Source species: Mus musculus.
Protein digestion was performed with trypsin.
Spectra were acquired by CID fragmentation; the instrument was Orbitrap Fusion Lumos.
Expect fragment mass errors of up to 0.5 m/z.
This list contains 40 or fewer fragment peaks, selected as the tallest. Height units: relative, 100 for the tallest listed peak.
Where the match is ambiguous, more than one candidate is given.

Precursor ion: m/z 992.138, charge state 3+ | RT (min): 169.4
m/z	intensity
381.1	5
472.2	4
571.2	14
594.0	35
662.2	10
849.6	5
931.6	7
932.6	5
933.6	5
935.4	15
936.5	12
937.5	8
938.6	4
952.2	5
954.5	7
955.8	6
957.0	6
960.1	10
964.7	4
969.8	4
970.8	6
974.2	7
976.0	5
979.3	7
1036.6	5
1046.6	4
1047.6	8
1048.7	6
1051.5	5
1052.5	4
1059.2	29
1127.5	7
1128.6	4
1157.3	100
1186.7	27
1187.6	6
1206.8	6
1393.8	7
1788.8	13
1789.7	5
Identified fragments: 1186.7 -> y9; 594.0 -> y9++; 979.3 -> y15++; 1059.2 -> y16++; 1157.3 -> y18++; 1206.8 -> y19++; 954.5 -> y22+++; 662.2 -> b5; 1788.8 -> b14; 1187.6 -> y9 isotope; 1789.7 -> b14 isotope
Best candidate: [Acetyl]-AEC[Carbamidomethyl]C[Carbamidomethyl]VPVC[Carbamidomethyl]PRPM[Oxidation]C[Carbamidomethyl]IPPPYADLGK[TMT6plex]
Confidence: 0.90
Competing matches: -
PTMs: acetylation on the N-terminus, carbamidomethylation on C3, carbamidomethylation on C4, carbamidomethylation on C8, oxidation on M12, carbamidomethylation on C13 and a TMT 6/10/11-plex tag on K23
Share of listed intensity explained: 57%
Bonds covered: 6 of 22
Protein match: Non-selective voltage-gated ion channel VDAC2 (Vdac2, Q60930)
Position in protein: 2-24
Order not fixed by the main ion series: E2-C4, P6-V7, P9-I14, P15-K23